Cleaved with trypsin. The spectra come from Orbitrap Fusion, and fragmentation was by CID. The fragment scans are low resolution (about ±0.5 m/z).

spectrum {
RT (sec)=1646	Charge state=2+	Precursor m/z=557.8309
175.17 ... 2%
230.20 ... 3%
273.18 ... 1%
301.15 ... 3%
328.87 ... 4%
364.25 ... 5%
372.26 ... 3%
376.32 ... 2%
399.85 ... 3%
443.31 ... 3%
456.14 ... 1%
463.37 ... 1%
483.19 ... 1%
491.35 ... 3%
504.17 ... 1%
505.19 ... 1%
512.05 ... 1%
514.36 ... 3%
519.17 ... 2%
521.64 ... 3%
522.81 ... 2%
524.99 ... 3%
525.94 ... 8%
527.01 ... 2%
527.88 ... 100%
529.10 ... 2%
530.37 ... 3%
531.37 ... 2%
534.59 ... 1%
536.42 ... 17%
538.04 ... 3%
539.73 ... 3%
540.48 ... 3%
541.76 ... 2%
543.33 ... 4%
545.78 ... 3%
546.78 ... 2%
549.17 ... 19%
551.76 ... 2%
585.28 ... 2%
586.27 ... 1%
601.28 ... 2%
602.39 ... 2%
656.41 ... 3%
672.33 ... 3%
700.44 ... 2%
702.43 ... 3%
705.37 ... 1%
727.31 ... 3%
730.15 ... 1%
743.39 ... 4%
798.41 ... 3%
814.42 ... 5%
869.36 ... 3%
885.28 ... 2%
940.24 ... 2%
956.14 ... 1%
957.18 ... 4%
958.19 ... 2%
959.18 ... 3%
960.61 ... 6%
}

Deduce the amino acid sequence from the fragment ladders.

The uncharged mass of the precursor at m/z 557.8309 (2+) is 1113.647 Da.

Start at 19.018 (water plus a proton) and follow the y series from the C-terminus:
y ion 530.37: +511.35 = a gap that this step does not resolve
y ion 672.33: +141.96 = possibly A + A
y ion 743.39: +71.06 = A
y ion 814.42: +71.03 = A
Going from the last y ion to the whole peptide (MH+): 300.23 = A with the terminal +229.16

b ladder, read from the N-terminal end, beginning with a proton (1.007):
b1 301.15: +300.14 = A with the terminal +229.16
b2 372.26: +71.11 = A
b3 443.31: +71.05 = A
b4 514.36: +71.05 = A
b5 585.28: +70.92 = A
b6 656.41: +71.13 = A
b7 727.31: +70.90 = A
b8 798.41: +71.10 = A
b9 869.36: +70.95 = A
The whole peptide (MH+ - H2O) lies 227.28 above the last b ion, matching maybe A + R, or L/I + N, or Q + V; order not shown

Reading, N- to C-terminus: [+229.1629]-AAAAAAAAA<gap 227.28> (unresolved stretches are given as masses).

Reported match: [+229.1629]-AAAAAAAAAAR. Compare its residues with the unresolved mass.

AR weighs 227.138, for the gap of 227.28.
Its calculated mass is 1113.646 Da, and the precursor gives 1113.647.

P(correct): 99%
Fragment matches:
y5(2+)	230.20
b1	301.15
b2	372.26
b3	443.31
b4	514.36
y6	530.37
b5	585.28
b5 iso1	586.27
b6	656.41
y8	672.33
b7	727.31
y9	743.39
b8	798.41
y10	814.42
b9	869.36